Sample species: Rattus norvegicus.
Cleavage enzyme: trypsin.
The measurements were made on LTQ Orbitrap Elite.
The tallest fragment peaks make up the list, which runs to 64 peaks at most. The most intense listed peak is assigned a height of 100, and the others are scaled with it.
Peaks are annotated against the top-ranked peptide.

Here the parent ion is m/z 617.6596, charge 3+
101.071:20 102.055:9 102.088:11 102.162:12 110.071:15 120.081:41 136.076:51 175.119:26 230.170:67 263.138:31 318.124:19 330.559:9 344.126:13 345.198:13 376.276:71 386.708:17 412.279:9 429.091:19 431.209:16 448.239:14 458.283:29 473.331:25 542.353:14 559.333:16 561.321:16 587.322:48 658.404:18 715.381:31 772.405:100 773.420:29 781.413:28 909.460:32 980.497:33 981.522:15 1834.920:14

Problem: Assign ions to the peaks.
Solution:
m/z 175.119: y1
m/z 448.239: y3
m/z 561.321: y4
m/z 781.413: y6
m/z 909.460: y8
m/z 980.497: y9
m/z 345.198: b1
m/z 458.283: b2
m/z 587.322: b3
m/z 715.381: b4
m/z 772.405: b5
m/z 318.124: y2-NH3
m/z 431.209: y3-NH3
m/z 981.522: b8-H2O
m/z 559.333: a3
m/z 101.071: immonium Q
m/z 102.055: immonium E
m/z 136.076: immonium Y
m/z 230.170: intact tag

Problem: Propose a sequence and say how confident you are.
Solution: [+229.1629]-DLEQGVAGAYGLLC[+57.0215]R
Conf.: near certain

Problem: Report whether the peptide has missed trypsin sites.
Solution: There are none.

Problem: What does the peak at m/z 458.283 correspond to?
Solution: m/z: 458.283 | Ion: b2 | Description: the first 2 residues (DL), charge 1+